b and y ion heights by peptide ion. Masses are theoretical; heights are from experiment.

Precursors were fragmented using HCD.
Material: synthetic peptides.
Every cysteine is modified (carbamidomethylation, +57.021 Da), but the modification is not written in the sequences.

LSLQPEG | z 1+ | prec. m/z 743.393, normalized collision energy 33
201.123	26	b2
205.082	9	y2
302.135	100	y3
314.207	5	b3
430.193	2	y4
442.266	11	b4

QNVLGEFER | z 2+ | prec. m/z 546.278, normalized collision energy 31
175.119	10	y1
243.109	18	b2
304.162	3	y2
342.177	11	b3
375.693	2	y6(2+)
451.230	15	y3
580.273	8	y4
637.294	100	y5
750.378	66	y6
849.446	28	y7
963.489	9	y8

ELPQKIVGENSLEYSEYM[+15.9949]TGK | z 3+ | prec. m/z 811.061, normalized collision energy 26
147.113	5	y1
204.134	12	y2
243.134	32	b2
305.182	20	y3
452.217	17	y4
468.245	23	b4
497.713	9	y8(2+)
554.803	2	b10(2+)
596.340	4	b5
598.320	38	b11(2+)
615.281	40	y5
618.776	3	y10(2+)
654.862	4	b12(2+)
709.424	10	b6
719.383	7	b13(2+)
744.323	33	y6
808.493	20	b7
831.355	81	y7
861.880	2	y15(2+)
865.514	4	b8
982.469	4	y17(2+)
994.419	100	y8
994.557	5	b9
1095.025	48	y19(2+)
1108.600	3	b10
1123.461	90	y9
1195.632	25	b11
1236.545	15	y10
1308.716	3	b12
1323.577	5	y11
1437.758	6	b13
1623.684	6	y14
1722.753	3	y15

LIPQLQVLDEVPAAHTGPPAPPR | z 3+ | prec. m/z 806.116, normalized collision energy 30
175.119	4	y1
227.175	15	b2
369.224	15	y3
452.287	2	b4
465.251	19	y9(2+)
500.770	2	y10(2+)
537.314	2	y5
584.815	100	y12(2+)
634.367	47	y6
691.389	47	y7
698.870	15	y14(2+)
756.384	34	y15(2+)
792.436	38	y8
812.926	60	y16(2+)
862.460	36	y17(2+)
926.489	26	y18(2+)
929.495	28	y9
983.031	53	y19(2+)
1000.532	15	y10
1047.061	9	y20(2+)
1095.587	47	y21(2+)
1168.622	100	y12
1267.691	6	y13
1396.733	6	y14
1511.760	6	y15
1624.844	6	y16

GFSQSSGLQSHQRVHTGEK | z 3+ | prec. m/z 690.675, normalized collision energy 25
147.113	1	y1
205.097	17	b2
292.129	7	b3
420.188	4	b4
507.220	5	b5
589.805	5	y10(2+)
653.834	7	y11(2+)
710.376	2	y12(2+)
738.887	29	y13(2+)
782.403	44	y14(2+)
825.919	100	y15(2+)
869.424	2	b16(2+)
889.948	22	y16(2+)
933.464	82	y17(2+)
962.456	4	b18(2+)

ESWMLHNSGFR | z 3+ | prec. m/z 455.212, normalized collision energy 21
217.082	2	b2
359.175	38	y6(2+)
379.209	5	y3
415.717	85	y7(2+)
466.241	5	y4
481.237	100	y8(2+)
574.277	38	y9(2+)
580.284	15	y5
617.793	9	y10(2+)
717.343	6	y6
830.427	2	y7

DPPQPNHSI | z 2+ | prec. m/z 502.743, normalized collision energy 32
110.071	11	H immonium
132.102	9	y1
213.087	36	b2
219.134	13	y2
310.140	9	b3
356.193	20	y3
396.704	19	y7(2+)
437.196	9	b8(2+)
438.198	11	b4
445.230	21	y8(2+)
470.236	5	y4
567.289	100	y5
695.347	5	y6
792.400	75	y7

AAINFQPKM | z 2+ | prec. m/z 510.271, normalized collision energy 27
143.081	20	b2
150.058	9	y1
256.166	11	b3
278.153	6	y2
370.208	6	b4
375.206	71	y3
382.692	2	y6(2+)
439.234	21	y7(2+)
474.752	2	y8(2+)
503.265	14	y4
517.277	6	b5
645.336	4	b6
650.333	34	y5
742.388	3	b7
764.376	100	y6
877.460	46	y7
948.497	10	y8

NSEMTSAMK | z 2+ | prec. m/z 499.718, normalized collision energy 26
147.113	16	y1
202.082	48	b2
278.153	11	y2
331.125	20	b3
334.659	2	y6(2+)
349.190	6	y3
436.222	19	y4
442.696	7	y8(2+)
462.165	2	b4
537.270	51	y5
668.311	100	y6
797.353	89	y7
884.385	31	y8

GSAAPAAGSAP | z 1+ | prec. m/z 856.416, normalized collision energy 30
187.108	34	y2
216.098	12	b3
287.135	23	b4
384.188	97	b5
455.225	35	b6
570.288	100	y7
670.315	57	b9

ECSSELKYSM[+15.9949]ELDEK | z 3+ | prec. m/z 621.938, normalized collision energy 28
147.113	11	y1
276.155	32	y2
290.081	14	b2
377.113	2	b3
390.676	3	y6(2+)
391.182	10	y3
434.192	3	y7(2+)
504.266	9	y4
515.724	4	y8(2+)
579.771	27	y9(2+)
633.309	11	y5
636.313	43	y10(2+)
700.834	20	y11(2+)
744.350	44	y12(2+)
780.344	10	y6
787.866	100	y13(2+)
867.376	14	y7
867.882	5	y14(2+)
1030.440	18	y8
1158.535	4	y9

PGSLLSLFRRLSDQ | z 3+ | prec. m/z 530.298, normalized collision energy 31
155.081	20	b2
242.114	17	b3
355.198	10	b4
461.249	3	y7(2+)
468.282	4	b5
486.287	1	b9(2+)
517.791	3	y8(2+)
561.307	24	y9(2+)
617.849	30	y10(2+)
674.391	14	y11(2+)
717.907	39	y12(2+)
746.418	100	y13(2+)